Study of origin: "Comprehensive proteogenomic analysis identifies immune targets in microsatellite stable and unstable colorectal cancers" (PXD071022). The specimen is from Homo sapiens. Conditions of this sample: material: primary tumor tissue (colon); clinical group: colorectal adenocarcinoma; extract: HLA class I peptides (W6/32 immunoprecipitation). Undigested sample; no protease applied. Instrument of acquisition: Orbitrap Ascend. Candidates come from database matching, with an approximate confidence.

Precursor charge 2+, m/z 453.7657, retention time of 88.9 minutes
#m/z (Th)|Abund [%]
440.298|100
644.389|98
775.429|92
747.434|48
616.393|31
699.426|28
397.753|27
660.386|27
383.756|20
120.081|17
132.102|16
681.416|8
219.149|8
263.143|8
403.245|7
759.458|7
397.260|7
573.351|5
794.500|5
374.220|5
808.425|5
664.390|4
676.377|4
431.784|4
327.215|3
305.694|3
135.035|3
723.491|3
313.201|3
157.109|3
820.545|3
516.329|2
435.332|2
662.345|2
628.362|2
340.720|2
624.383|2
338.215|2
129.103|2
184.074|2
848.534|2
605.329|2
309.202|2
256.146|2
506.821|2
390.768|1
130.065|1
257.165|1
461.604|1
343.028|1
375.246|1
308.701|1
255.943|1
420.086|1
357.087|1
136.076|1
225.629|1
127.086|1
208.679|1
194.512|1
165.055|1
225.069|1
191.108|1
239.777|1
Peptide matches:
  FVRIGAML (confidence 0.99)
Precursor error: +1.3 ppm; Share of listed intensity explained: 57%; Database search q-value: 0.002; Order taken from the database: none
Peak assignments:
m/z 132.102: y(1)
m/z 263.143: y(2)
m/z 660.386: y(6)
m/z 759.458: y(7)
m/z 403.245: b(3)
m/z 516.329: b(4)
m/z 573.351: b(5)
m/z 644.389: b(6)
m/z 775.429: b(7)
m/z 219.149: a(2)
m/z 375.246: a(3)
m/z 616.393: a(6)
m/z 747.434: a(7)
m/z 327.215: int(RIG)
m/z 120.081: imm. F